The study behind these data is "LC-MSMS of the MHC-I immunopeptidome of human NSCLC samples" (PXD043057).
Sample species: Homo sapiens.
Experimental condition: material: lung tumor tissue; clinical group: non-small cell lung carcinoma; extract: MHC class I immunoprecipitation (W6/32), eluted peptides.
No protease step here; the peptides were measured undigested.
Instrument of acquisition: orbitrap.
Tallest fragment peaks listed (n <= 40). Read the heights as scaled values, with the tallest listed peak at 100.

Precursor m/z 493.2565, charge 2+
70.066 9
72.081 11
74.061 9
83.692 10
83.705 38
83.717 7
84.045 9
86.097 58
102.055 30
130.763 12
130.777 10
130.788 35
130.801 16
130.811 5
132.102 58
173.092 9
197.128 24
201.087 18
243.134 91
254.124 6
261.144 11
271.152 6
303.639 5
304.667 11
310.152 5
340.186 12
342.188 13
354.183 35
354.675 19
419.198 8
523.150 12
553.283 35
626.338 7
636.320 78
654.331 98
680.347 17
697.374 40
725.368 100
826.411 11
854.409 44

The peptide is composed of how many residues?
A total of 9 residues.

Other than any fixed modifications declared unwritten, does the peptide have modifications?
None.

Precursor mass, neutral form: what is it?
Applying (m/z − 1.00728) × 2 yields 984.498 Da.

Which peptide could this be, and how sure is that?
1. NRAPNTAEL	very high

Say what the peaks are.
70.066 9 immonium P
72.081 11 none
74.061 9 immonium T
83.692 10 none
83.705 38 none
83.717 7 none
84.045 9 immonium E-H2O
86.097 58 immonium L/I
102.055 30 immonium E
130.763 12 none
130.777 10 none
130.788 35 none
130.801 16 none
130.811 5 none
132.102 58 y1
173.092 9 int TA
197.128 24 none
201.087 18 int AE
243.134 91 y2-H2O
254.124 6 b2-NH3
261.144 11 y2
271.152 6 b2
303.639 5 none
304.667 11 none
310.152 5 none
340.186 12 none
342.188 13 b3
354.183 35 b7-H2O++
354.675 19 b7-NH3++
419.198 8 b8-NH3++
523.150 12 none
553.283 35 b5
626.338 7 a6
636.320 78 b6-H2O
654.331 98 b6
680.347 17 none
697.374 40 a7
725.368 100 b7
826.411 11 a8
854.409 44 b8

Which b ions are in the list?
b2, b3, b5, b6, b7 and b8.

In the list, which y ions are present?
y1 and y2.

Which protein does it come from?
Proto-oncogene c-Rel (REL, Q04864), residues 178 to 186 (other genes whose proteins hold it: 1).

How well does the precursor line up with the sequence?
Calculated m/z 493.2567 implies an error of -0.4 ppm.